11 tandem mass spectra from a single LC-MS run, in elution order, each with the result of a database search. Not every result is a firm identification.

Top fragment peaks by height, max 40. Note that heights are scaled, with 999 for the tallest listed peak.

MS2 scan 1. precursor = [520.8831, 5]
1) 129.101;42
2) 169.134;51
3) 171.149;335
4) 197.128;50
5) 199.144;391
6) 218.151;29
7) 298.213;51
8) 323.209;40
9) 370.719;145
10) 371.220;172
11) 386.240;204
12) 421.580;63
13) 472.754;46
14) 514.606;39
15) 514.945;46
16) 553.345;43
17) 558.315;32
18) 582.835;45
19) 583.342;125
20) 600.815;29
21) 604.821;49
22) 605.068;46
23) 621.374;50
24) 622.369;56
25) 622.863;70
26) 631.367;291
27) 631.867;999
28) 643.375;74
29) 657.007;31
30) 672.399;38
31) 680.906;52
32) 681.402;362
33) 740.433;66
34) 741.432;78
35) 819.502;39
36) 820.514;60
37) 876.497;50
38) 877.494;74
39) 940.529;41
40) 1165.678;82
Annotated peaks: nothing assigned
Rank 1: unknown

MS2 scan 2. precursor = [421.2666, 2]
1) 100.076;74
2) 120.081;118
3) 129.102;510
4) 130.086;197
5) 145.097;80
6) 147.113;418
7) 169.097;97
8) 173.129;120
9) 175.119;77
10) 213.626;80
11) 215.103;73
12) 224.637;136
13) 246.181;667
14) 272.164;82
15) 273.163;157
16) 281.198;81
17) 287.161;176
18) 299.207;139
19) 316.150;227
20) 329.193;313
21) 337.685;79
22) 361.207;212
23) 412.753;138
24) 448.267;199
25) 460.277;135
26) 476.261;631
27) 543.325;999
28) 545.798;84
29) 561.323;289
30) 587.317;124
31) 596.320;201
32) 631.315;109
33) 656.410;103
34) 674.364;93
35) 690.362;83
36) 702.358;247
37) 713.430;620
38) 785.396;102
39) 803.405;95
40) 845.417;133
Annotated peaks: nothing assigned
Rank 1: no confident match
Several fragments fit a peptide of similar m/z: ATRFPETVDVK, 3+, precursor 421.56. Ions: y1 147.11, y2 246.18, b3 329.19, y3 361.21, y4 460.28, b4 476.26, y5 561.32, y6 690.36, b6 702.36, b7 803.41

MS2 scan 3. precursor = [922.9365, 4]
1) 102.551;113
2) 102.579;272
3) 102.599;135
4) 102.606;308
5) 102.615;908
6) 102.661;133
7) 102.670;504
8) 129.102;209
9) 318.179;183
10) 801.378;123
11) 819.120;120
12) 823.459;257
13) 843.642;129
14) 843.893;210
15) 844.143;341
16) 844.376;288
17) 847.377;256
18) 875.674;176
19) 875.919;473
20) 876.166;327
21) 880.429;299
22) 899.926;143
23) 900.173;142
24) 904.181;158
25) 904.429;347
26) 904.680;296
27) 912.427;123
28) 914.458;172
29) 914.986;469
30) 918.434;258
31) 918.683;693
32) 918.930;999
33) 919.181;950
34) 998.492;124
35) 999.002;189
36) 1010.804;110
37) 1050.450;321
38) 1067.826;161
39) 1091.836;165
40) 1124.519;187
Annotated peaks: nothing assigned
Rank 1: no reliable match

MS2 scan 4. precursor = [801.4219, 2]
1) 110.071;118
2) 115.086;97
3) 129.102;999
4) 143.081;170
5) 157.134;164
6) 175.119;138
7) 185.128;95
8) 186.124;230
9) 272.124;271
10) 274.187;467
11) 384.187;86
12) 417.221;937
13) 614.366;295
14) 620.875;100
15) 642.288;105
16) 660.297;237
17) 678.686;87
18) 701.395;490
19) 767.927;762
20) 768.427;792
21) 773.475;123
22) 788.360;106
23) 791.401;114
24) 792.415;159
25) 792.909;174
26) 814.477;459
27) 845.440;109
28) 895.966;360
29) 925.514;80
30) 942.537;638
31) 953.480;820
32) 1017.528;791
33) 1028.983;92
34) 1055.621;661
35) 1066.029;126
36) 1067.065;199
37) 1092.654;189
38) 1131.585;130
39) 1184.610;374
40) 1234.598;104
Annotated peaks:
175.12	y1
614.37	y6
701.40	y7
814.48	y8
942.54	y9
1055.62	y10
660.30	b6
788.36	b7
925.51	y9-17
642.29	b6-18
792.42	precursor-18^2+
792.91	precursor-17^2+
Rank 1: CTDGK(+42.01)LQLSPIAGTR (possible); or (+42.01)-CTDGKLQLSPIAGTR (possible)
Positional isomers that this scan does not fully resolve.

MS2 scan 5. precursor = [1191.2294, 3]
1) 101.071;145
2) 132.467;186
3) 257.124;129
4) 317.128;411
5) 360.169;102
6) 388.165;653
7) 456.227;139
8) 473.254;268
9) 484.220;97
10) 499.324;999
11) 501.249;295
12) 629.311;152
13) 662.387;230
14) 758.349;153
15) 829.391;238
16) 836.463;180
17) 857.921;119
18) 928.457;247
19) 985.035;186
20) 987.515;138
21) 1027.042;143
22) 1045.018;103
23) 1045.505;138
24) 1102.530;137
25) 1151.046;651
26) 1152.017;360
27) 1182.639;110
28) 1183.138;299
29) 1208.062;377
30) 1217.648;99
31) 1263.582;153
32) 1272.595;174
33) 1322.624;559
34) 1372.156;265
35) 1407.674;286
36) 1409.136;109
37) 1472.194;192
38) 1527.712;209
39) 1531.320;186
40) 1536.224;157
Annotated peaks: nothing assigned
Rank 1: no peptide assigned

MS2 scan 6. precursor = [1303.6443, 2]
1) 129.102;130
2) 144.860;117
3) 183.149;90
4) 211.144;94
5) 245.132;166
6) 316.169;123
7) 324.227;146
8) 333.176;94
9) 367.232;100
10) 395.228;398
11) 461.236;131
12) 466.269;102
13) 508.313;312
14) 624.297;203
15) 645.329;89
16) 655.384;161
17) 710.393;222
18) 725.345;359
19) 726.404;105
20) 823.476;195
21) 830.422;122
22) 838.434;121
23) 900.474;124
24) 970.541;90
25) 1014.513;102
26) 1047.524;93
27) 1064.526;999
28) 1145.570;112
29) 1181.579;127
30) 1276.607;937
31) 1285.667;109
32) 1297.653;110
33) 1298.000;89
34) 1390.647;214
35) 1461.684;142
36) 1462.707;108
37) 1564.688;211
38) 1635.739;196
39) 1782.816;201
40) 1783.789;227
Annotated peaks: nothing assigned
Rank 1: no reliable match

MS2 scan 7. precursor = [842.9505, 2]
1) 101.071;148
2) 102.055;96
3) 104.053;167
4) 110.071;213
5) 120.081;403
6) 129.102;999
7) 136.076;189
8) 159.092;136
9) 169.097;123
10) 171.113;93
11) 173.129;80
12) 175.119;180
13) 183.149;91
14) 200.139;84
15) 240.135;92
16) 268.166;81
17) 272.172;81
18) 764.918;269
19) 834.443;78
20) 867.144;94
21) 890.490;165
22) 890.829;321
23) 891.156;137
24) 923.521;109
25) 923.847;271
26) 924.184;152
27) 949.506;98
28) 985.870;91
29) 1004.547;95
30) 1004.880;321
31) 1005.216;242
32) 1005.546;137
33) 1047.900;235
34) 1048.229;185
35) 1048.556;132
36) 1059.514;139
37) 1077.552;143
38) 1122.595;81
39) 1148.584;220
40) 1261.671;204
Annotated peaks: nothing assigned
Rank 1: no confident match

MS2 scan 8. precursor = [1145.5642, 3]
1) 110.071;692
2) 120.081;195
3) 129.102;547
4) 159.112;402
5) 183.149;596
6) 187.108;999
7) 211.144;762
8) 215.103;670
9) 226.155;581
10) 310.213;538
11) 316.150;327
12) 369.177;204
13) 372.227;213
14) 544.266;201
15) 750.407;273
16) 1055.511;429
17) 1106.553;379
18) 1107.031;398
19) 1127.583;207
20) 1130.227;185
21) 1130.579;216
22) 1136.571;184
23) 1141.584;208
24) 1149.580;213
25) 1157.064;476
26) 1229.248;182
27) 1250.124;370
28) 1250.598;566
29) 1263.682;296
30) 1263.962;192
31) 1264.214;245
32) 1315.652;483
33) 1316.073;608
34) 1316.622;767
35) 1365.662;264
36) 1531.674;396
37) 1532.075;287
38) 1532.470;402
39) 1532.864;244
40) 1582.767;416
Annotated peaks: nothing assigned
Rank 1: unassigned

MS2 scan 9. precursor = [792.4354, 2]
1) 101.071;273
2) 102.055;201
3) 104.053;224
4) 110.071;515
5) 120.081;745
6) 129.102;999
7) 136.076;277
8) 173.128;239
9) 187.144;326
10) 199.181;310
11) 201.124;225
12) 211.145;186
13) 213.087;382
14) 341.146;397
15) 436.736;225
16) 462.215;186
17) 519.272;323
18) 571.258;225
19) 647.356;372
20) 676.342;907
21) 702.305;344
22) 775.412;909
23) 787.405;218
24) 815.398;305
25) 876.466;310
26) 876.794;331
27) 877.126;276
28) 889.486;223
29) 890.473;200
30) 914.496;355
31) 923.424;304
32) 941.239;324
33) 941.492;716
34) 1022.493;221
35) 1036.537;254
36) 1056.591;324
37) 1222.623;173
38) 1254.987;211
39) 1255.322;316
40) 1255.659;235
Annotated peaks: nothing assigned
Rank 1: no confident match

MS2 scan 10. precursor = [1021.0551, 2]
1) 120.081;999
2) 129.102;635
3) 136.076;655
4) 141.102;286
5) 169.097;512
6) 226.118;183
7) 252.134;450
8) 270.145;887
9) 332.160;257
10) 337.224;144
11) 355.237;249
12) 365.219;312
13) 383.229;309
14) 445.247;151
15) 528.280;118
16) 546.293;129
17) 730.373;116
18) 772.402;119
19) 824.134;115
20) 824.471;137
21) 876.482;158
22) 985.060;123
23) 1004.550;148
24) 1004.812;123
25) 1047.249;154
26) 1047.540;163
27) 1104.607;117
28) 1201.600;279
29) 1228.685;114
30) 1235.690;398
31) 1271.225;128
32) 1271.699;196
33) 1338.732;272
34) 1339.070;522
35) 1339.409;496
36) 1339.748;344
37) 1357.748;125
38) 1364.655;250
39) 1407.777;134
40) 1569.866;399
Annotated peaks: nothing assigned
Rank 1: no reliable match

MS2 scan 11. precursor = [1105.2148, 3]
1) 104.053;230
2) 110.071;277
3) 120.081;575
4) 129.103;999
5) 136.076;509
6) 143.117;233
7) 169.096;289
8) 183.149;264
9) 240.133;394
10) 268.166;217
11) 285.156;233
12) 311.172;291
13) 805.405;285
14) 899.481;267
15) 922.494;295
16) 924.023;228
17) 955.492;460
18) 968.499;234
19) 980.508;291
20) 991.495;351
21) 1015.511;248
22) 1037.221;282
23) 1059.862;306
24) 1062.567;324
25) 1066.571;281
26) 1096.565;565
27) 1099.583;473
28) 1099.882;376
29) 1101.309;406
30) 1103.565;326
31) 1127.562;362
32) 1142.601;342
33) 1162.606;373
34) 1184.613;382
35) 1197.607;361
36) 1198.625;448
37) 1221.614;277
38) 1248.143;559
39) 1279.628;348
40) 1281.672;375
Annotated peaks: nothing assigned
Rank 1: unidentified

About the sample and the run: Organism: Akkermansia muciniphila ATCC BAA-835. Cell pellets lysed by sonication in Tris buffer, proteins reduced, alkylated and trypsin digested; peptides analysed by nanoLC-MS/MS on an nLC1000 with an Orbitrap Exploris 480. Recorded for this sample: strain: MucT (ATCC BAA-835); material: cells; medium: basal medium; treatment: vehicle control; time: 21 h. Peptides were generated by digestion with trypsin. The instrument was Orbitrap Exploris 480, and the fragmentation method was HCD.